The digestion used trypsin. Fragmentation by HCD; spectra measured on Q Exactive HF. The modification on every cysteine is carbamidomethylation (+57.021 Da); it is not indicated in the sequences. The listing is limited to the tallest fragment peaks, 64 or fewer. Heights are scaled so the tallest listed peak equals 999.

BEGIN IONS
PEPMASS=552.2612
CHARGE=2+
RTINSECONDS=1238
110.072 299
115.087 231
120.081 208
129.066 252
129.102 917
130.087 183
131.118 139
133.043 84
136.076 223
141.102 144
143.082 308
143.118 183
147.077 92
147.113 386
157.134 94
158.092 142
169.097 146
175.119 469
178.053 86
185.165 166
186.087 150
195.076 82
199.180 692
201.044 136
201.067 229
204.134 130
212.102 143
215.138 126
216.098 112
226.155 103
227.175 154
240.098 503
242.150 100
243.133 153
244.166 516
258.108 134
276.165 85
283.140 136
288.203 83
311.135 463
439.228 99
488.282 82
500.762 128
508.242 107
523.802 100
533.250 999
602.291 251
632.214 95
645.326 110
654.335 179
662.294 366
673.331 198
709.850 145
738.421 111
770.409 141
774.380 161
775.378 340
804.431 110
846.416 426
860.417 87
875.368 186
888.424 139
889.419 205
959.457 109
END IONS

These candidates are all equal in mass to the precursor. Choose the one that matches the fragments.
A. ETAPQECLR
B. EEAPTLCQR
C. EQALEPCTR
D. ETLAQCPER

Answer C: EQALEPCTR.

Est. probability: 0.99
Marked peaks:
Imm-C(cam): 133.04
y1-NH3: 158.09
y1: 175.12
b2-H2O: 240.10
b2: 258.11
y2: 276.17
b3-H2O: 311.14
y4: 533.25
y5: 662.29
y6: 775.38
y7: 846.42